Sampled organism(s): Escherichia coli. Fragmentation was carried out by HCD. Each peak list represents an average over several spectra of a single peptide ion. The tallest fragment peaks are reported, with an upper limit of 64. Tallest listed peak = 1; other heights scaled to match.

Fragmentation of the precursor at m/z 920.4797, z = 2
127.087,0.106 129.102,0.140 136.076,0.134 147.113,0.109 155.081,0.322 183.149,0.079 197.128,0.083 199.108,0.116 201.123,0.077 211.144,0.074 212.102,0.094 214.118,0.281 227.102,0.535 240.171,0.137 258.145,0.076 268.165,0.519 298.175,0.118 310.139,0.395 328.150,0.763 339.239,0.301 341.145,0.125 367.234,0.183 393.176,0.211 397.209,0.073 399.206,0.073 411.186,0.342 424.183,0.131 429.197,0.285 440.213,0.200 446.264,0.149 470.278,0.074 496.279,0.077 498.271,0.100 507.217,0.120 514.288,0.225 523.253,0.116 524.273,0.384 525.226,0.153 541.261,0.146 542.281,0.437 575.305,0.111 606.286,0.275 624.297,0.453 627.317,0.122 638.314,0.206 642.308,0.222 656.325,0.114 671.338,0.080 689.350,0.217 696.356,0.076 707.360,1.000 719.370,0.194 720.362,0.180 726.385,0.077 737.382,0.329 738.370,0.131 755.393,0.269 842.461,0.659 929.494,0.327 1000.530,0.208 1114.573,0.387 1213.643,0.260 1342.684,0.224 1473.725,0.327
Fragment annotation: 147.113: y1 +K; 446.264: y4 +GIE; 575.305: y5 +E; 842.461: y8 +PGL; 929.494: y9 +S; 1000.530: y10 +A; 1114.573: y11 +N; 1213.643: y12 +V; 1342.684: y13 +E; 1473.725: y14 +M; 155.081: b2 +GP; 268.165: b3 +L; 367.234: b4 +V; 498.271: b5 +M; 627.317: b6 +E; 726.385: b7 +V; 129.102: y1-H2O; 258.145: y2-H2O; 127.087: a2; 240.171: a3; 339.239: a4; 470.278: a5; 397.209: PGLE internal; 429.197: EGIE internal
Peptide call: GPLVMEVNASPGLEGIEK, 0.99
Modifications: none; Chemical formula: C80H134N20O27S; Matched intensity: 36%; Order not shown by the fragments: G1-P2, P11-L13, G15-E17